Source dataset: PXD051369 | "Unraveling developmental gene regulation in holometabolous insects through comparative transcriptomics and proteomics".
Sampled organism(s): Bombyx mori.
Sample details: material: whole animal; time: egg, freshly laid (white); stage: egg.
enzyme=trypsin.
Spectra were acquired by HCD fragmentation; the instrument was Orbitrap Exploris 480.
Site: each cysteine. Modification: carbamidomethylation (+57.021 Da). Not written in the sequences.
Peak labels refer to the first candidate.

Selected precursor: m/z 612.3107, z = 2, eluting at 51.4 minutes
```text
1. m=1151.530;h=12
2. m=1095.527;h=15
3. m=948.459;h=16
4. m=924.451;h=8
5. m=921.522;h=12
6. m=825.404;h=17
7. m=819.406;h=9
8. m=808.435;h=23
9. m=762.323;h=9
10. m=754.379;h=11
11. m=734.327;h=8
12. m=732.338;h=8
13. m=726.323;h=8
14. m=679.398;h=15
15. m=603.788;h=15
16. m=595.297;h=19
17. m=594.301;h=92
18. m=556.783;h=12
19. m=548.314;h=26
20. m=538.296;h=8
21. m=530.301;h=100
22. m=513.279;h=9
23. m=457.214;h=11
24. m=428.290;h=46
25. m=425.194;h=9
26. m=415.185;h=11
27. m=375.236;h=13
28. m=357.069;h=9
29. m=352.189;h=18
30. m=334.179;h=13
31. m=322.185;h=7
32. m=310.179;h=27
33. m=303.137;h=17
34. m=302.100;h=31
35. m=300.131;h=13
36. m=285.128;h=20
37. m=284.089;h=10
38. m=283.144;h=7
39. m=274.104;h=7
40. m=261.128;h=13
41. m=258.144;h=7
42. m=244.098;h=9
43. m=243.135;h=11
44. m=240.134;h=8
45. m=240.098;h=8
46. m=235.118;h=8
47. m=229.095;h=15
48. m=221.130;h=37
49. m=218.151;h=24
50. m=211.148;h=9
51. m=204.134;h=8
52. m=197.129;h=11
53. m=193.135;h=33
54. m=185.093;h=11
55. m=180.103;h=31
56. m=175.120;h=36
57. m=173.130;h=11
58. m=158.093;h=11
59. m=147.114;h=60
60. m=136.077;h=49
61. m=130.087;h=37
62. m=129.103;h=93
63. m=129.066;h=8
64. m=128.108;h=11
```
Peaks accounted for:
147.114 → y1
819.406 → y7
1095.527 → y9
734.327 → b6
948.459 → b8
129.103 → y1-H2O
130.087 → y1-NH3
258.144 → y2-H2O
603.788 → precursor-NH3++
Proposed sequence: KFEDVDLTEK (confidence 0.90)
Precursor error: -1.1 ppm; Bond coverage: 5 of 9; From protein: Uncharacterized protein (101736170, A0A8R1WL11); Species: Bombyx mori; Observed mass: 1222.607 Da